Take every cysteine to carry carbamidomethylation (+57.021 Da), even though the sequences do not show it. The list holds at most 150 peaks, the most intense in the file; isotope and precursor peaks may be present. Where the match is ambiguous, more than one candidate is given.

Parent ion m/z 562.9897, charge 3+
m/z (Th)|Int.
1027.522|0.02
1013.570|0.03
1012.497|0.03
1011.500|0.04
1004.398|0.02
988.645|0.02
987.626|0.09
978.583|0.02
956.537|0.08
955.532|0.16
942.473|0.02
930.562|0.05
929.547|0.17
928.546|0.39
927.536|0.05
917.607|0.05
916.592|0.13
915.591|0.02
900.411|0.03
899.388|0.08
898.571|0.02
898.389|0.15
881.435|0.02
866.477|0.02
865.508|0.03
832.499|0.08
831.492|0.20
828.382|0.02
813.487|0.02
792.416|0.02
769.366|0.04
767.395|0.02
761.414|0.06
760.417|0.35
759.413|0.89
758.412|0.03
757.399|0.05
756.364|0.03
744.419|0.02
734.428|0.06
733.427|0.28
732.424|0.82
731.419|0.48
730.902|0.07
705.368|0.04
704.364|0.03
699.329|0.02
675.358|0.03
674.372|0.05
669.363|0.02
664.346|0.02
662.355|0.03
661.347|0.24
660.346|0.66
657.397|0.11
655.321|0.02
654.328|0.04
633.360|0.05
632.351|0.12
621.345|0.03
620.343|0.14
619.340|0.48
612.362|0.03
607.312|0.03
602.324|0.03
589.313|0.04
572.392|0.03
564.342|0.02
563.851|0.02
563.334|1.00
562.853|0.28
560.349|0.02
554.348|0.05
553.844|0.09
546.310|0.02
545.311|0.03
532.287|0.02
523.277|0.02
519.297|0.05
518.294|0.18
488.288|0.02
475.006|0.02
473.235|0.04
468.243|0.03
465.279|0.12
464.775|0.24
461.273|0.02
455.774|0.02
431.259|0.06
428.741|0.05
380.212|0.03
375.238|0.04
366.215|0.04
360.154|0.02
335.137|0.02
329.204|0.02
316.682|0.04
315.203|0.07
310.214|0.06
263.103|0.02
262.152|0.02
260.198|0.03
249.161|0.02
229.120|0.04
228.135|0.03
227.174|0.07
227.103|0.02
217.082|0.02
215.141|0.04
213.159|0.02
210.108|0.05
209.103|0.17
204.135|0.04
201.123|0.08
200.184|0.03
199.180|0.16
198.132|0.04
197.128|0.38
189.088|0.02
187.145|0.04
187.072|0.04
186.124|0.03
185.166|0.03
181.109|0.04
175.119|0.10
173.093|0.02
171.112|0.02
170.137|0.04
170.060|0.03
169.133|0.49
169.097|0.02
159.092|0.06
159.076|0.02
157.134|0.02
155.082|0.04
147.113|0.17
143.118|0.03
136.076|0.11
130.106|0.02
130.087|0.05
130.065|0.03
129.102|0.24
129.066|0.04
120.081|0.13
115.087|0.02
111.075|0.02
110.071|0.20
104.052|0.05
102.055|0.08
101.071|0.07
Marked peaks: 147.11 (y1+), 260.20 (y2+), 431.26 (y4+), 518.29 (y5+), 619.34 (y6+), 732.42 (y7+), 831.49 (y8+), 928.55 (y9+), 464.78 (y9++), 532.29 (b4+), 589.31 (b5+), 660.35 (b6+), 759.41 (b7+), 380.21 (b7++), 428.74 (b8++), 955.53 (b9+), 129.10 (y1-H2O+), 130.09 (y1-NH3+), 813.49 (y8-H2O+), 455.77 (y9-H2O++), 632.35 (a6+), 731.42 (a7+), 927.54 (a9+), 101.07 (int GA-CO), 129.07 (int GA), 143.12 (int LG-CO), 169.13 (int VP-CO), 171.11 (int LG), 185.17 (int VI-CO), 187.15 (int IT-CO), 189.09 (int TS), 197.13 (int VP), 201.12 (int DL-CO), 213.16 (int VI), 215.14 (int IT), 228.14 (int NL), 229.12 (int DL), 310.21 (int PVI), 360.15 (int TSGN), 120.08 (imm. F), 130.11 (y1-H2O+ isotope), 170.14 (int VP-CO isotope), 198.13 (int VP isotope), 465.28 (y9++ isotope), 519.30 (y5+ isotope), 620.34 (y6+ isotope), 621.35 (y6+ 2nd isotope), 633.36 (a6+ isotope), 661.35 (b6+ isotope), 662.36 (b6+ 2nd isotope), 733.43 (y7+ isotope), 734.43 (y7+ 2nd isotope), 760.42 (b7+ isotope), 761.41 (b7+ 2nd isotope), 832.50 (y8+ isotope), 929.55 (y9+ isotope), 956.54 (b9+ isotope)
Proposed sequence: FRDLGAVPVITSGNLK (confidence 0.50); FRDLGAVPVLTSGNLK (confidence 0.50)

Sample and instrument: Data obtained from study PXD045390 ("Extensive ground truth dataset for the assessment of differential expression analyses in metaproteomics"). The enzyme used for digestion was trypsin. For these measurements the instrument was Orbitrap Exploris 480 and fragmentation was done by HCD.